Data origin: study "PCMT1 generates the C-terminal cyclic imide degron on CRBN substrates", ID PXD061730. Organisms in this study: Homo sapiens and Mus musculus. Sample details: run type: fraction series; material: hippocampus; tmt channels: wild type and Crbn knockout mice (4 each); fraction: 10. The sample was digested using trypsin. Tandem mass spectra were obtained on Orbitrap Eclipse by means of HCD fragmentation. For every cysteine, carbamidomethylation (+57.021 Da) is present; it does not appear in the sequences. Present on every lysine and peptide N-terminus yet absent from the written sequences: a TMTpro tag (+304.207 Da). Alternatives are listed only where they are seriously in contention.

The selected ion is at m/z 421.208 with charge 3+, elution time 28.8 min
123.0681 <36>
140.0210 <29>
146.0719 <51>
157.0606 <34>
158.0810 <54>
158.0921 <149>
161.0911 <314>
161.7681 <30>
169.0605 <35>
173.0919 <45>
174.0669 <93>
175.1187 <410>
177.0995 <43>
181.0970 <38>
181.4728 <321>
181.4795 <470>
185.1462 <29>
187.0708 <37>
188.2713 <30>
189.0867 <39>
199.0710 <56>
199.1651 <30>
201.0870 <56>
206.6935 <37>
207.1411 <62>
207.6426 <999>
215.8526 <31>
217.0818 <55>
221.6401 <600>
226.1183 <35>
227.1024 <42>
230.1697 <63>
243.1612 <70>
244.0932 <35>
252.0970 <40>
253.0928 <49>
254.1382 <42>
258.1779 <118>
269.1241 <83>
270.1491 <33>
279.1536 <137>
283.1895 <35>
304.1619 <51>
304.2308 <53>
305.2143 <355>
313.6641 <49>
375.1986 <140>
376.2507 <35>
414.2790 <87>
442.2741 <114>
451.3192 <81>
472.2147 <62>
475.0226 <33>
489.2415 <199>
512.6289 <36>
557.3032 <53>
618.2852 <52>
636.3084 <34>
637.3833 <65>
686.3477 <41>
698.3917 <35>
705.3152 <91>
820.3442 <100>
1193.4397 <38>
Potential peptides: {"HDSENAER": 0.99}
Elemental formula: C44[13C]7H81N15[15N]2O20 | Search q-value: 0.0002 | Observed mass: 1260.602 Da | Order not shown by the fragments: none
Fragment annotation: y_1 175.1187, y_2 304.1619, y_3 375.1986, y_4 489.2415, y_5 618.2852, y_6 705.3152, y_7 820.3442, b_1 442.2741, b_1^2 221.6401, b_2 557.3032, b_2^2 279.1536, y_1-NH3 158.0921, y_4-NH3 472.2147, b_2-H2O^2 270.1491, b_3-H2O^2 313.6641, a_1 414.2790, tag ion 305.2143